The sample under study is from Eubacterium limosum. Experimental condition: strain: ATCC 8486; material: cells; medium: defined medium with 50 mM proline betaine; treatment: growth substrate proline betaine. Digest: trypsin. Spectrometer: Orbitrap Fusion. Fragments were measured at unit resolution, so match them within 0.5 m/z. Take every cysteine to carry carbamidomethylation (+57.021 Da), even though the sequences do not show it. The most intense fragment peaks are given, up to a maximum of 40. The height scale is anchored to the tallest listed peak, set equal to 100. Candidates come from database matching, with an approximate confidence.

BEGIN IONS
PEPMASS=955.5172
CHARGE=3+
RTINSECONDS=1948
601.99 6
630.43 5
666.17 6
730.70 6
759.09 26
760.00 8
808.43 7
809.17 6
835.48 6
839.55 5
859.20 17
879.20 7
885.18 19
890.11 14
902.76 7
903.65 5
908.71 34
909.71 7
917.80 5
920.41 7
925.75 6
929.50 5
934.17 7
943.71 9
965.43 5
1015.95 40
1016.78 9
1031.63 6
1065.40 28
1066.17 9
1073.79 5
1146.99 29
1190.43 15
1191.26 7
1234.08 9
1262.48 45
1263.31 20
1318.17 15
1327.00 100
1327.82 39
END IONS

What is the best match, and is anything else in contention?
VIEGSSYVTIVTVGEAGEPHPIIVGNVK
Conf.: 0.99

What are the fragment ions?
601.99	y11(2+)
630.43	y12(2+)
730.70	y14(2+)
759.09	y15(2+) or b15-H2O(2+)
808.43	y16(2+)
835.48	b8
839.55	y8
859.20	y17(2+)
885.18	y26(3+)
908.71	y18(2+)
1015.95	y20(2+)
1031.63	b10-H2O
1065.40	y21(2+)
1073.79	y10
1146.99	y22(2+)
1190.43	y23(2+)
1234.08	y24(2+)
1262.48	y25(2+)
1318.17	y26-NH3(2+) or y26-H2O(2+)
1327.00	y26(2+)